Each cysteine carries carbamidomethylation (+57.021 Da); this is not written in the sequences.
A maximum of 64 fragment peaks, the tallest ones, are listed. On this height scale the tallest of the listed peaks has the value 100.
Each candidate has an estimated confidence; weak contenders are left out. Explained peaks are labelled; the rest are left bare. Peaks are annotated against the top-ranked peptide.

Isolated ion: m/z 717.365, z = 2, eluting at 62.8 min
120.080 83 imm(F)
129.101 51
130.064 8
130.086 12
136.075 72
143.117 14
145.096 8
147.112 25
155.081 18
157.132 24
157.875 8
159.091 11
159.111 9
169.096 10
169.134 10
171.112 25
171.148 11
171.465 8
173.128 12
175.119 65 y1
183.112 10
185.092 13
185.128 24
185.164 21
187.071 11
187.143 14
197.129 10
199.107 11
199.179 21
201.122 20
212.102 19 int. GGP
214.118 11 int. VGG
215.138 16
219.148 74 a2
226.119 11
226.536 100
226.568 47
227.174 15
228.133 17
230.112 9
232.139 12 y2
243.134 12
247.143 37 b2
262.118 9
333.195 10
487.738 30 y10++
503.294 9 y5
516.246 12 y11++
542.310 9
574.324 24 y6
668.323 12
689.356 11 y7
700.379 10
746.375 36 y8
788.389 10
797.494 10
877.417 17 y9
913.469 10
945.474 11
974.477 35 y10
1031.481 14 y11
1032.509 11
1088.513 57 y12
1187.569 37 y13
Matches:
#1 FVVGGPMGDAGLTGR 0.99
Theoretical neutral mass: 1432.7133 Da | Bonds covered: 11 of 14 | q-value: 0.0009 | Observed mass: 1432.715 Da | Residues whose order the peaks leave open: F1-V2, G11-T13

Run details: Experimental condition: material: tomb wall material. Peptides were generated by digestion with trypsin. The mass spectrometer used was Orbitrap Exploris 480, with HCD as the fragmentation method.